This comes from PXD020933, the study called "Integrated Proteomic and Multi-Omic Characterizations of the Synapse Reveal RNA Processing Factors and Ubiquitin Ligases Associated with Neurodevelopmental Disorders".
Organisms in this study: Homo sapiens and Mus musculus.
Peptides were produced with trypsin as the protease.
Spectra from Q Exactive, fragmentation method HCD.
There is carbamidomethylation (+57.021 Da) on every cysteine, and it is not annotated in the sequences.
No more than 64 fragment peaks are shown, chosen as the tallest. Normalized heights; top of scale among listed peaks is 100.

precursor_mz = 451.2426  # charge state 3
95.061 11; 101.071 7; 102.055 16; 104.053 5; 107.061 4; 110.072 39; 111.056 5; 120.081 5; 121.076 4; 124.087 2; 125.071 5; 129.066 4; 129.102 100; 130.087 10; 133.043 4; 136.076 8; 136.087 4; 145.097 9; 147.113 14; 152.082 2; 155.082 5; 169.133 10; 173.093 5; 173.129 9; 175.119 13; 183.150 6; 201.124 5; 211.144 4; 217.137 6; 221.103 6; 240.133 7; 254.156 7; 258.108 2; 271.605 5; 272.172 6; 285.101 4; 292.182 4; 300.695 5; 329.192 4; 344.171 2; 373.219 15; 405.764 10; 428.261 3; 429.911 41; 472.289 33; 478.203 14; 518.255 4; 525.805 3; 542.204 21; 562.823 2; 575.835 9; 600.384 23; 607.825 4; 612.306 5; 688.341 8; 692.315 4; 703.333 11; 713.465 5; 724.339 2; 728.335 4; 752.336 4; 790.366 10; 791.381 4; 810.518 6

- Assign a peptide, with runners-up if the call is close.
  HM(+15.99)QEPLKVTPR (prob. 0.99)

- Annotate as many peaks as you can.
  m/z 101.07: Q immonium
m/z 102.06: E immonium
m/z 104.05: M immonium
m/z 110.07: H immonium
m/z 175.12: y1
m/z 221.10: b2-CH4SO
m/z 271.61: b4^2
m/z 272.17: y2
m/z 285.10: b2
m/z 292.18: y5-NH3^2
m/z 300.70: y5^2
m/z 373.22: y3
m/z 405.76: y7^2
m/z 429.91: precursor-CH4SO^3
m/z 472.29: y4
m/z 478.20: b4-CH4SO
m/z 525.81: y9-NH3^2
m/z 542.20: b4
m/z 575.84: y10-CH4SO^2
m/z 600.38: y5
m/z 607.83: y10^2
m/z 688.34: b6-CH4SO
m/z 713.47: y6
m/z 724.34: a6
m/z 752.34: b6
m/z 810.52: y7

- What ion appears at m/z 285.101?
  m/z 285.101 is due to b2, that is, the first 2 residues (HM), charge 1+.

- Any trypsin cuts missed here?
  Yes, 1; the enzyme did not cut after K7.

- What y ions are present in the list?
  y1, y2, y3, y4, y5, y6, y7 and y10.

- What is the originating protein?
  Microtubule-associated protein 1A (MAP1A, P78559, Homo sapiens), residues 684 to 694.